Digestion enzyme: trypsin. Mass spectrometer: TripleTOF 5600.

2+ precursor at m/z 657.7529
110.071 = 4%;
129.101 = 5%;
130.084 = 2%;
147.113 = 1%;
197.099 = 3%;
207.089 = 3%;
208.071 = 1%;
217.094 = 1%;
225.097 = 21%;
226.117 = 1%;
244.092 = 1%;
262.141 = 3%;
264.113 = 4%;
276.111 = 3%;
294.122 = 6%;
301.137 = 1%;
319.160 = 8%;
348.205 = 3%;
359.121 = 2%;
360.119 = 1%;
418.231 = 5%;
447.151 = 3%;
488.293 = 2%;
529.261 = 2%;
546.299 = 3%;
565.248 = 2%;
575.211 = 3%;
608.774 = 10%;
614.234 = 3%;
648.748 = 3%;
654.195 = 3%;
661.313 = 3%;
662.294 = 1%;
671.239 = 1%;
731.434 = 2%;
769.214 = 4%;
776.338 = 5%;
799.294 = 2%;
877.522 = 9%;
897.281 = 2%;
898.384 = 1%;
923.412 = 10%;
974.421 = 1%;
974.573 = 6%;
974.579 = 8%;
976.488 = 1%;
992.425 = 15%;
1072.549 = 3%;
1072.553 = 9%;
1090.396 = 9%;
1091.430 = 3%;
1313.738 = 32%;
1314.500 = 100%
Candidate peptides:
#1 SHS(ph)FDDQVGDK (confidence 99%)
Formula: C51H76N15O24P
Bonds covered: 10 of 10
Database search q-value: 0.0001
Measured neutral mass: 1313.491 Da
Peak assignments:
110.071 = 4% "immonium H";
129.101 = 5% "y1-H2O";
130.084 = 2% "y1-NH3";
147.113 = 1% "y1";
197.099 = 3% "none";
207.089 = 3% "b2-H2O";
208.071 = 1% "none";
217.094 = 1% "none";
225.097 = 21% "b2";
226.117 = 1% "none";
244.092 = 1% "none";
262.141 = 3% "y2";
264.113 = 4% "none";
276.111 = 3% "none";
294.122 = 6% "b3-H3PO4";
301.137 = 1% "none";
319.160 = 8% "y3";
348.205 = 3% "none";
359.121 = 2% "DDQ internal";
360.119 = 1% "none";
418.231 = 5% "y4";
447.151 = 3% "none";
488.293 = 2% "none";
529.261 = 2% "y5-NH3";
546.299 = 3% "y5";
565.248 = 2% "y10-H3PO4++";
575.211 = 3% "none";
608.774 = 10% "prec-H3PO4++";
614.234 = 3% "y10++";
648.748 = 3% "prec-H2O++";
654.195 = 3% "b5";
661.313 = 3% "y6";
662.294 = 1% "none";
671.239 = 1% "b6-H3PO4";
731.434 = 2% "none";
769.214 = 4% "b6";
776.338 = 5% "y7";
799.294 = 2% "b7-H3PO4";
877.522 = 9% "none";
897.281 = 2% "b7";
898.384 = 1% "b8-H3PO4";
923.412 = 10% "y8";
974.421 = 1% "none";
974.573 = 6% "none";
974.579 = 8% "none";
976.488 = 1% "none";
992.425 = 15% "y9-H3PO4";
1072.549 = 3% "none";
1072.553 = 9% "none";
1090.396 = 9% "y9";
1091.430 = 3% "none";
1313.738 = 32% "none";
1314.500 = 100% "prec"